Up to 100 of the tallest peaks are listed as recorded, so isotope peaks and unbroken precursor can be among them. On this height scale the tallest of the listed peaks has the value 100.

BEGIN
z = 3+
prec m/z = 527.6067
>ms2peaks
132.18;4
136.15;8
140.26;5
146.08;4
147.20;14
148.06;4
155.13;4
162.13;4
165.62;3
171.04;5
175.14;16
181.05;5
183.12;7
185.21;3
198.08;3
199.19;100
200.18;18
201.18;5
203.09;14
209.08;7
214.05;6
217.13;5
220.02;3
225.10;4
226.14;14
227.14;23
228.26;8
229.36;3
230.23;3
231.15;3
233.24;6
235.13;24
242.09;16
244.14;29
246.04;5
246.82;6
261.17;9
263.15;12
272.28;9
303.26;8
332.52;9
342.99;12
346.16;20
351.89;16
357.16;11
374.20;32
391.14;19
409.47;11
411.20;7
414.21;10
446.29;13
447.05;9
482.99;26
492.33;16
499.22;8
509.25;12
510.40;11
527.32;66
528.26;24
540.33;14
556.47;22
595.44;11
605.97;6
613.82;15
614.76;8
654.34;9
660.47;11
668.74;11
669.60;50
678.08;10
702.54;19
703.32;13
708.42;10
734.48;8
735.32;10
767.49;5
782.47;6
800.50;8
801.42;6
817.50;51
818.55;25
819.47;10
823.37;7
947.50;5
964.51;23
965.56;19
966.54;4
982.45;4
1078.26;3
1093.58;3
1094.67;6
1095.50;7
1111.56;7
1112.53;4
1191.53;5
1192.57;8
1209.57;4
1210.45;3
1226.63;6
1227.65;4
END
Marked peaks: y1 at 147.20, a2 at 199.19, b2 at 227.14, y6^3 at 235.13, y2-17 at 244.14, y2 at 261.17, y6^2 at 351.89, y3 at 374.20, y7^2 at 409.47, y8^2 at 482.99, y9^2 at 556.47, b10-18^2 at 595.44, y10^2 at 613.82, y11^2 at 678.08, y6 at 702.54, y12^2 at 734.48, y7 at 817.50, y7 M+1 at 818.55, y8 at 964.51, y9 at 1111.56, y9 M+1 at 1112.53, y10 at 1226.63, y10 M+1 at 1227.65
ID: LLQDFFN(deam)GRDLNK (fairly high)
Precursor error: -0.7 ppm
Share of listed intensity explained: 40%
Species: Homo sapiens
Precursor neutral mass: 1579.798 Da
Residues the ladder does not order: G8-D10

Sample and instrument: Sample origin: Homo sapiens. Experimental condition: strain: HEK293T; material: cells; treatment: tandem affinity purification with SFB-TLK1 bait; extract: streptavidin and S-protein affinity purified complexes. Digestion protease: trypsin. Analysis was carried out on Orbitrap Fusion Lumos. Fragment masses are of low resolution, good to about 0.5 m/z.